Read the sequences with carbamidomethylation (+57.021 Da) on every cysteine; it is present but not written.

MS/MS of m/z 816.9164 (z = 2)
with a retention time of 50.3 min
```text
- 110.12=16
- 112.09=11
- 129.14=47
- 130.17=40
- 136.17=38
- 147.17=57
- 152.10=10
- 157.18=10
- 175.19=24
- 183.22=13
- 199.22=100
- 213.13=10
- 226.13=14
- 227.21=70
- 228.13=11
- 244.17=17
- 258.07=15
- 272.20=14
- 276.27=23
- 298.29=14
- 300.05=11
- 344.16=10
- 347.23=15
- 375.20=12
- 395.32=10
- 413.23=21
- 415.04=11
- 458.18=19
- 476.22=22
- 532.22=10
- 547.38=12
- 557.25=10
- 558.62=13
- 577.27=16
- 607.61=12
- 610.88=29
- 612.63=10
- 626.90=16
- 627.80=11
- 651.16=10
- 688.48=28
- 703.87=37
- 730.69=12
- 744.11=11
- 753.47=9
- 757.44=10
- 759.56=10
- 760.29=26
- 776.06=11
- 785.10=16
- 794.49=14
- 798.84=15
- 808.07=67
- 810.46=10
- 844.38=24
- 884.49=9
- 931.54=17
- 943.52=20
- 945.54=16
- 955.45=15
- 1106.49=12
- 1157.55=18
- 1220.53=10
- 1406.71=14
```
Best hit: ILADNYVRPDEAEK
Estimated probability: 99%
Mods: none
Theoretical neutral mass: 1631.8155 Da
Error: +1.7 ppm
Share of listed intensity explained: 55%
Residues the ladder does not order: P9-D10
Labelled peaks:
```text
- 110.12=16 "n/a"
- 112.09=11 "n/a"
- 129.14=47 "y1-H2O"
- 130.17=40 "n/a"
- 136.17=38 "imm(Y)"
- 147.17=57 "y1"
- 152.10=10 "n/a"
- 157.18=10 "n/a"
- 175.19=24 "n/a"
- 183.22=13 "n/a"
- 199.22=100 "a2"
- 213.13=10 "n/a"
- 226.13=14 "n/a"
- 227.21=70 "b2"
- 228.13=11 "n/a"
- 244.17=17 "n/a"
- 258.07=15 "n/a"
- 272.20=14 "n/a"
- 276.27=23 "y2"
- 298.29=14 "b3"
- 300.05=11 "n/a"
- 344.16=10 "n/a"
- 347.23=15 "y3"
- 375.20=12 "n/a"
- 395.32=10 "b4-H2O"
- 413.23=21 "b4"
- 415.04=11 "n/a"
- 458.18=19 "n/a"
- 476.22=22 "y4"
- 532.22=10 "n/a"
- 547.38=12 "n/a"
- 557.25=10 "n/a"
- 558.62=13 "n/a"
- 577.27=16 "n/a"
- 607.61=12 "n/a"
- 610.88=29 "y10^2"
- 612.63=10 "n/a"
- 626.90=16 "n/a"
- 627.80=11 "n/a"
- 651.16=10 "n/a"
- 688.48=28 "y6"
- 703.87=37 "y12^2"
- 730.69=12 "n/a"
- 744.11=11 "n/a"
- 753.47=9 "n/a"
- 757.44=10 "n/a"
- 759.56=10 "n/a"
- 760.29=26 "n/a"
- 776.06=11 "n/a"
- 785.10=16 "n/a"
- 794.49=14 "n/a"
- 798.84=15 "n/a"
- 808.07=67 "precursor-H2O^2"
- 810.46=10 "n/a"
- 844.38=24 "y7"
- 884.49=9 "n/a"
- 931.54=17 "n/a"
- 943.52=20 "y8"
- 945.54=16 "b8"
- 955.45=15 "n/a"
- 1106.49=12 "y9"
- 1157.55=18 "b10"
- 1220.53=10 "y10"
- 1406.71=14 "y12"
```

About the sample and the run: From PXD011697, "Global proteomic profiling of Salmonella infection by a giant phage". Sample: Salmonella phage SPN3US. The enzyme used for digestion was trypsin. The experiment used Orbitrap Fusion Lumos as its mass spectrometer. Fragment m/z values are accurate only to about 0.5.